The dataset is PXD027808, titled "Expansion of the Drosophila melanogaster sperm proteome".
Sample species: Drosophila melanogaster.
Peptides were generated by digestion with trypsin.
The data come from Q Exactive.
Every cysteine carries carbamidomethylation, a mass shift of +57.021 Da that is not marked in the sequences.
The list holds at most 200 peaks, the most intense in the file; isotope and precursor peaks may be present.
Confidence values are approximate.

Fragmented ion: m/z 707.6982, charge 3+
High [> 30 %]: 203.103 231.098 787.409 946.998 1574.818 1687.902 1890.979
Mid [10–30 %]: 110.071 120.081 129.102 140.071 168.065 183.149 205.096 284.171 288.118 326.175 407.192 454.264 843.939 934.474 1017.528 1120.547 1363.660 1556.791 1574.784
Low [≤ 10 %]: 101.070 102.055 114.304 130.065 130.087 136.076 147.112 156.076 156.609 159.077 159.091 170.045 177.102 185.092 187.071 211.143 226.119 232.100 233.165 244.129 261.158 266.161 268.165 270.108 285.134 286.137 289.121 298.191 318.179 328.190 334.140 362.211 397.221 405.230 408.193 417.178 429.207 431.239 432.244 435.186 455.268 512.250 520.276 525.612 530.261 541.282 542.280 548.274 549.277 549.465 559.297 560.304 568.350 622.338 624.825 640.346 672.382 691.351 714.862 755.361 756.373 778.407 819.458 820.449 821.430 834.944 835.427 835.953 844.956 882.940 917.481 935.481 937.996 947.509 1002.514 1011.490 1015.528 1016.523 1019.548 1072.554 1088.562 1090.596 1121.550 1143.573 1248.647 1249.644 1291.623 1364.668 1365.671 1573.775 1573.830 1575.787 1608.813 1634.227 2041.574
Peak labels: 203.103 [a2], 787.409 [y12²⁺], 231.098 [b2], 1890.979 [y15], 288.118 [b3], 1120.547 [y8], 934.474 [y7], 120.081 [immonium F], 407.192 [a4], 1363.660 [y10], 284.171 [y2], 183.149 [int. LP-CO], 110.071 [immonium H], 1556.791 [y12-NH3], 454.264 [int. PIDK], 129.102 [y1-H2O], 205.096 [int. GF], 843.939 [y13²⁺], 559.297 [y4], 1248.647 [y9], 819.458 [y6], 1121.550 [y8 isotope], 431.239 [y3], 778.407 [y12-H2O²⁺], 211.143 [int. LP], 917.481 [y14²⁺], 435.186 [b4], 672.382 [y5], 1364.668 [y10 isotope], 177.102 [int. GF-CO], 244.129 [int. DK], 1573.830 [y12], 266.161 [y2-H2O], 530.261 [b5-H2O], 102.055 [immonium E], 285.134 [int. FH], 101.070 [immonium Q], 270.108 [b3-H2O], 334.140 [int. EGF], 417.178 [b4-H2O], 187.071 [int. EG], 1365.671 [y10 2nd isotope], 147.112 [y1], 935.481 [y7 isotope], 318.179 [int. GFL], 541.282 [y4-H2O], 834.944 [y13-H2O²⁺], 640.346 [int. PIDKW], 159.091 [immonium W], 548.274 [b5], 130.087 [y1-NH3], 835.427 [y13-NH3²⁺], 520.276 [a5], 408.193 [a4 isotope], 159.077 [int. EG-CO], 624.825 [y9²⁺], 233.165 [int. FL-CO], 261.158 [int. FL], 549.277 [b5 isotope], 560.304 [y4 isotope], 286.137 [int. FH isotope], 289.121 [b3 isotope], 455.268 [int. PIDK isotope], 1249.644 [y9 isotope], 432.244 [y3 isotope], 232.100 [b2 isotope]
Interpretation: TEGFLPIDKWDFIQFHK (0.99)
Calculated monoisotopic mass: 2120.0731 Da; Matched intensity: 62%; Bond coverage: 14 of 16; Source protein: Male fertility factor kl3 (kl-3, A8Y5B7); Residues: 915-931; Species: Drosophila melanogaster; Stretches of unproven order: T1-E2, P6-I7